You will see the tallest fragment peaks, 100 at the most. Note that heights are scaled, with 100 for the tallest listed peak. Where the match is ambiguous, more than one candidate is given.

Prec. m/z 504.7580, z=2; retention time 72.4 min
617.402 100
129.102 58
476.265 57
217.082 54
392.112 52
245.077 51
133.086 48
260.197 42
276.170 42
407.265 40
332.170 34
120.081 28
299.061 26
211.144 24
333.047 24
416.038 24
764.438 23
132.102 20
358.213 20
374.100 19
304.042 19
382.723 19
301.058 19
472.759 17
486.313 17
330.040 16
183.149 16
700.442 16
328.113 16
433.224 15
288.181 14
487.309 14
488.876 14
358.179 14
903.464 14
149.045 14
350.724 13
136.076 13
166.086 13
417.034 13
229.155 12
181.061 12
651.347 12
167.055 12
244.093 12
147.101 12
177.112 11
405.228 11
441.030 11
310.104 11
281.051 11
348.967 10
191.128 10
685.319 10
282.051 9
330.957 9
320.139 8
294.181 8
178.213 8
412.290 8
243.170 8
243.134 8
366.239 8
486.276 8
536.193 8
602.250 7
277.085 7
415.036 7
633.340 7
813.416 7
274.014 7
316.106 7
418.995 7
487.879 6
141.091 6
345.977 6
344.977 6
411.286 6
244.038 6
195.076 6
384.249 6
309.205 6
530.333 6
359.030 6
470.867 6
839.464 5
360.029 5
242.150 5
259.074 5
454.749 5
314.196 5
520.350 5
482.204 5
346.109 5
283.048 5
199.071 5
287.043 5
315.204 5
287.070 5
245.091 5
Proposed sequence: DEM(ox)PIFKL 99%
Chemical formula: C46H73N9O14S
Calculated monoisotopic mass: 1007.4998 Da
Error: +1.7 ppm
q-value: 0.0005
From protein: E3 ubiquitin-protein ligase DZIP3 (DZIP3, Q86Y13)
Protein positions: 381-388
Residues whose order the peaks leave open: D1-E2
Assignments: 120.081 = imm F; 132.102 = y1; 217.082 = a2; 243.170 = y2-NH3; 245.077 = b2; 260.197 = y2; 309.205 = y5(2+); 328.113 = b3-CH4SO; 350.724 = y6-CH4SO(2+); 358.179 = internal M(ox)PI; 358.213 = internal PIF; 374.100 = b3-H2O; 382.723 = y6(2+); 392.112 = b3; 407.265 = y3; 472.759 = precursor-CH4SO(2+); 520.350 = y4; 602.250 = b5; 617.402 = y5; 685.319 = b6-CH4SO; 700.442 = y6-CH4SO; 764.438 = y6; 813.416 = b7-CH4SO

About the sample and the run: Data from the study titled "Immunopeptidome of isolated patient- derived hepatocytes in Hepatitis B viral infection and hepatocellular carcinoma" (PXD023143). The origin of the sample is Homo sapiens. Recorded for this sample: extract: HLA-I bound peptides (immunoprecipitation). The peptides were analyzed without enzymatic digestion. Instrument: Orbitrap Fusion Lumos (fragmentation by HCD).